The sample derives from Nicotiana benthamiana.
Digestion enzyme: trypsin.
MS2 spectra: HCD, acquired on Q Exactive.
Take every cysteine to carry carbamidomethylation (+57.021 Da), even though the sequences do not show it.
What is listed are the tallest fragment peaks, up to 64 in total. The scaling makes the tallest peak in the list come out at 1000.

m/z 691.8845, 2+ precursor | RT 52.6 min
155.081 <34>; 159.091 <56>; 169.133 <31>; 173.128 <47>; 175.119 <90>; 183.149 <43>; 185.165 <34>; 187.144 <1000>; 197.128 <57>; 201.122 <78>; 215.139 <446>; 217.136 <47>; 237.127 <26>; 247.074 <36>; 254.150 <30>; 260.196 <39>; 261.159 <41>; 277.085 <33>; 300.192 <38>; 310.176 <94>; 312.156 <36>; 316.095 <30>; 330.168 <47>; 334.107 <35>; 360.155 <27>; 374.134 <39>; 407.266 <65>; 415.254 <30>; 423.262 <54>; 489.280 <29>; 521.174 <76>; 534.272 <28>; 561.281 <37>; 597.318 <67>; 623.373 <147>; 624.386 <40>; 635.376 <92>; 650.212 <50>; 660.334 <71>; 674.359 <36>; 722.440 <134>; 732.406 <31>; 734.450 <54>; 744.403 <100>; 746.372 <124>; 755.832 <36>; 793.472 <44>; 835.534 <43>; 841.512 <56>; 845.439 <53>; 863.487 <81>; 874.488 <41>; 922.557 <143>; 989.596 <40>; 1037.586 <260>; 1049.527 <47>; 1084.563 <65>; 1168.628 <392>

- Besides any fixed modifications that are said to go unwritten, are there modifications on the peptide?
  Nope.

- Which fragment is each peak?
  310.18: y2
423.26: y3
623.37: y5
722.44: y6
835.53: y7
922.56: y8
1037.59: y9
1168.63: y10
215.14: b2
197.13: b2-18
187.14: a2
173.13: int(SL-28)
201.12: int(SL)
247.07: int(MD)
300.19: int(SLV)
316.10: int(MDS-18)
334.11: int(MDS)

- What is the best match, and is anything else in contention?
  TLMDSLVSLIYK
Conf.: 99%

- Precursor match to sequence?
  Calc. m/z 691.8836, error +1.3 ppm.

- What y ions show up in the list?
  y2, y3, y5, y6, y7, y8, y9 and y10.

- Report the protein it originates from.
  Eukaryotic translation initiation factor 3 subunit C (LOC104216595, A0A1U7VST9, Nicotiana sylvestris), residues 495 to 506 (shared; other genes: 5).

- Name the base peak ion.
  The ion a2 gives the peak at m/z 187.144; it corresponds to the first 2 residues (TL), charge 1+, minus CO.